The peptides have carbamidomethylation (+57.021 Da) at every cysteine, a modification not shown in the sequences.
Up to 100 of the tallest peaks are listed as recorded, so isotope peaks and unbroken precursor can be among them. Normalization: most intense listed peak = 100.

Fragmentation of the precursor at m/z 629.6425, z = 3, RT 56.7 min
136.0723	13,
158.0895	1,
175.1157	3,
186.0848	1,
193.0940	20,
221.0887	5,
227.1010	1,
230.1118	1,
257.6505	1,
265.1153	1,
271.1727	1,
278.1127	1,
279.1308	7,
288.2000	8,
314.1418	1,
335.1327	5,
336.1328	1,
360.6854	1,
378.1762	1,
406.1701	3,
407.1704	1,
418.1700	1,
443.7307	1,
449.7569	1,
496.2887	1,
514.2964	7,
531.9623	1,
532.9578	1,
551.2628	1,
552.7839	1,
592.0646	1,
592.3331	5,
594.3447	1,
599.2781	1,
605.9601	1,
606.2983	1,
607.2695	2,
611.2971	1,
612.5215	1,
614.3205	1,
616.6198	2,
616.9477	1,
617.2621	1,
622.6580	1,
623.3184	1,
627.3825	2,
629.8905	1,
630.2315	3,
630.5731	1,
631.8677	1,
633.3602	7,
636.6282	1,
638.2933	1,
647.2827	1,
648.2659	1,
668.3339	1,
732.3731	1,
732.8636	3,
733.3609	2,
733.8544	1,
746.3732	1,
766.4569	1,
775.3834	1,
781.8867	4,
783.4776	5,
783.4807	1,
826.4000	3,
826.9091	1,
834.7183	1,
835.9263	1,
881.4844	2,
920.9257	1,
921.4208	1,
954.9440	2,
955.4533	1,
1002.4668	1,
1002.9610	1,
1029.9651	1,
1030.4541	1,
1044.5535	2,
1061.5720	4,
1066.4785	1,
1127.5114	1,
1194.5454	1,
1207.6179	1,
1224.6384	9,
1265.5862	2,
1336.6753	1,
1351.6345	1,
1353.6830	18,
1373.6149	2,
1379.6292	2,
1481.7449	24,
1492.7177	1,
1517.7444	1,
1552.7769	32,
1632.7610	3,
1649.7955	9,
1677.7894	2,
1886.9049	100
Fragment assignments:
175.12: y1
288.20: y2
514.30: y4
257.65: y4^2
627.38: y5
783.48: y6
449.76: y7^2
1061.57: y8
1224.64: y9
1353.68: y10
1481.74: y11
1552.78: y12
221.09: b2
335.13: b3
406.17: b4
1373.61: b11
158.09: y1-17
271.17: y2-17
496.29: y4-18
766.46: y6-17
881.48: y7-17
1044.55: y8-17
1207.62: y9-17
1336.68: y10-17
668.33: y10-18^2
732.37: y11-18^2
732.86: y11-17^2
1649.80: y13-17
193.09: a2
378.18: a4
1886.90: precursor
186.08: internal NA
227.10: internal PE
278.11: internal YN
136.07: imm Y
336.13: b3 iso1
407.17: b4 iso1
733.36: y11-17^2 iso1
Likeliest peptide: GYNAQEYYDRIPELR - 0.99
Modifications: none | Formula: C84H123N23O27 | Calculated monoisotopic mass: 1885.8959 Da | Mass error: +5.2 ppm | Share of listed intensity explained: 80% | Bonds covered: 12 of 14 | Taxon: Oryctolagus cuniculus | Neutral mass: 1885.906 Da

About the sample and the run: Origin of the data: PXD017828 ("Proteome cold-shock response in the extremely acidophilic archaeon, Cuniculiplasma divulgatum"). The analysed material came from Cuniculiplasma divulgatum. Cells bead-beaten in ammonium bicarbonate with protease inhibitors; RapiGest denaturation, DTT/iodoacetamide, overnight trypsin digestion; glycophosphorylase B standard spiked; nanoACQUITY UPLC with SYNAPT G2-Si label-free quantification. The sample: strain: S5 (JCM 30642T); material: cells; medium: modified DSMZ medium 88. Proteolytic enzyme: trypsin.